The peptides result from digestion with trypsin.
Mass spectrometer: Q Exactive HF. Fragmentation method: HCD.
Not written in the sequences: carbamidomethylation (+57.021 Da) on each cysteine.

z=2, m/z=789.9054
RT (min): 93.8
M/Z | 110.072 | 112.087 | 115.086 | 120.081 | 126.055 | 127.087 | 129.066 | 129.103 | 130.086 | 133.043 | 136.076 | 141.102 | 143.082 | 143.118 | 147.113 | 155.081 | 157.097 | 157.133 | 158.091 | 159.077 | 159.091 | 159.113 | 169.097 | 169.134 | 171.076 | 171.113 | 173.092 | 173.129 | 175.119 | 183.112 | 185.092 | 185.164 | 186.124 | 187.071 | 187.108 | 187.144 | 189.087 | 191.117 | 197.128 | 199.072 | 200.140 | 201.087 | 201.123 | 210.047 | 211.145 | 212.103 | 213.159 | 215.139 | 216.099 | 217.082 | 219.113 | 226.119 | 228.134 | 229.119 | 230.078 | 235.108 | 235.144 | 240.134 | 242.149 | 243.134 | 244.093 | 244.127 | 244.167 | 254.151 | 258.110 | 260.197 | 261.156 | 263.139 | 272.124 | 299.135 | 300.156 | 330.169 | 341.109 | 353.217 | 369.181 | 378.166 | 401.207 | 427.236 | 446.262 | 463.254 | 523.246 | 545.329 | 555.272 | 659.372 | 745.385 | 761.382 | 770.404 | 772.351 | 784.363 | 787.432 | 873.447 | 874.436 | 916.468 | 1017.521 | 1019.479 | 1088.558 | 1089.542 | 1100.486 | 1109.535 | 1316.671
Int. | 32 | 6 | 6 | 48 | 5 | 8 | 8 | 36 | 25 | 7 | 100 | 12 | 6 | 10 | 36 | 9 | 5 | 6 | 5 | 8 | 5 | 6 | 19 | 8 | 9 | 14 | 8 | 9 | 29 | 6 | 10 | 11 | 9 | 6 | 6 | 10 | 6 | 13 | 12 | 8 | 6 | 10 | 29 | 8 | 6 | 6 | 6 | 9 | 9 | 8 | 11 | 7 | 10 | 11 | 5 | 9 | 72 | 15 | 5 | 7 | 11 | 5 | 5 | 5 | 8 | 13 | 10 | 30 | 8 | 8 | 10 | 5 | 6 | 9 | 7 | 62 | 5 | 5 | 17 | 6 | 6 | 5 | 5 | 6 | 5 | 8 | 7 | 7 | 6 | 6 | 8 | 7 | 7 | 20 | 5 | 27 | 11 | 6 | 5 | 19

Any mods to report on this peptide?
No, none.

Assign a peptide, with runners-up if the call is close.
YVDIATEQNVGELK, almost certain, 99%

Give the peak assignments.
136.076 -> immonium Y, 235.144 -> a2+, 378.166 -> b3+, 129.103 -> y1-H2O+, 147.113 -> y1+, 263.139 -> b2+, 1088.558 -> y10+, 130.086 -> y1-NH3+, 1017.521 -> y9+, 1316.671 -> y12+, 446.262 -> y4+, 260.197 -> y2+, 300.156 -> internal-DIA, 916.468 -> y8+, 770.404 -> y7-NH3+, 659.372 -> y6+, 787.432 -> y7+, 545.329 -> y5+